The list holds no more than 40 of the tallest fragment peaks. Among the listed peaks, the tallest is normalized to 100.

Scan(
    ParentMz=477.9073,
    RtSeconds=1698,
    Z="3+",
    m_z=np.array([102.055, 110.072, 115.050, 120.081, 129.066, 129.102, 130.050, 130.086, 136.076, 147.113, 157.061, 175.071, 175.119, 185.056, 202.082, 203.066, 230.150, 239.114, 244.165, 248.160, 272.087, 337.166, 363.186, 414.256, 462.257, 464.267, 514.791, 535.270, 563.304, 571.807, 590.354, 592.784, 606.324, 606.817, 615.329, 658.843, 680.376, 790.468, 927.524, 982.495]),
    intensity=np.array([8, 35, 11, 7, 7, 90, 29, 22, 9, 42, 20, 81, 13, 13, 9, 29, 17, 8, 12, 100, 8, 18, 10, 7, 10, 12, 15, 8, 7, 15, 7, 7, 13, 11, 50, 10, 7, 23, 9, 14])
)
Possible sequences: {"DSSNTHSLKVDTK": "very strong, 99%"}
Modifications: none
Formula: C58H98N18O24
Theoretical neutral mass: 1430.7001 Da
Backbone bonds with an ion: 11 of 12
Precursor neutral mass: 1430.700 Da
Order taken from the database: S7-L8
Ions assigned: 147.11 y1, 248.16 y2, 363.19 y3, 462.26 y4, 590.35 y5, 790.47 y7, 927.52 y8, 464.27 y8^2+, 514.79 y9^2+, 571.81 y10^2+, 615.33 y11^2+, 658.84 y12^2+, 203.07 b2, 535.27 b10^2+, 592.78 b11^2+, 129.10 y1-18, 130.09 y1-17, 230.15 y2-18, 563.30 y10-17^2+, 606.32 y11-18^2+, 606.82 y11-17^2+, 185.06 b2-18, 272.09 b3-18, 175.07 a2, 202.08 int. SN, 239.11 int. TH, 110.07 Imm-H

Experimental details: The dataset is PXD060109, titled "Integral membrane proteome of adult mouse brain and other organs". Organism(s): Mus musculus. Experimental condition: genotype: wild type; material: forebrain; extract: integral membrane fraction (carbonate-extracted); time: adult. Proteolysis was carried out with trypsin.